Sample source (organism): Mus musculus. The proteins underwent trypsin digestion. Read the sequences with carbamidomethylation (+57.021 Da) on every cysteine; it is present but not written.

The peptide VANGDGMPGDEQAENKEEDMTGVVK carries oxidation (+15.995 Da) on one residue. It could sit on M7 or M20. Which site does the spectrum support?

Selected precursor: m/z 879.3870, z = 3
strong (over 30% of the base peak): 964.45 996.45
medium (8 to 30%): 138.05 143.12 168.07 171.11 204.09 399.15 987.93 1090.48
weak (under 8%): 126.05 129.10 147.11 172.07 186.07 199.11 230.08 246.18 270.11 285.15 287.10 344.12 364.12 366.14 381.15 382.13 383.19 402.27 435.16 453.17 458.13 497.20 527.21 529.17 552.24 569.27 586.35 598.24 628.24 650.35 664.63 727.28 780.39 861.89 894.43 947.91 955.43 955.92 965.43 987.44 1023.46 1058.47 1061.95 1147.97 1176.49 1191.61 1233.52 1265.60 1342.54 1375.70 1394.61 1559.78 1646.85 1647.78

y6 at 650.35, y15^2 at 861.89 and y18^2 at 996.45 will fit M20 but will not fit M7. It is on M20, making the peptide VANGDGMPGDEQAENKEEDM(ox)TGVVK.

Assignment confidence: 99%
Peak identities:
mz,ion
996.45,y18^2
171.11,b2
143.12,a2
987.93,y18-NH3^2
1090.48,y20^2
399.15,internal-PGDE
287.10,internal-NGD
987.44,y18-H2O^2
172.07,internal-NG
1176.49,y22^2
246.18,y2
650.35,y6
147.11,y1
861.89,y15^2
285.15,b3
1061.95,y19^2
1023.46,y9
383.19,y7^2
1265.60,y11
129.10,y1-H2O
628.24,b7-NH3
947.91,y17^2
1147.97,y21^2
402.27,y4
1058.47,y20-CH4SO^2
344.12,internal-NGDG
586.35,y6-CH4SO
1233.52,y23^2
598.24,internal-PGDEQA
270.11,internal-PGD
894.43,y8
230.08,internal-GDG
1394.61,y12
497.20,b6-NH3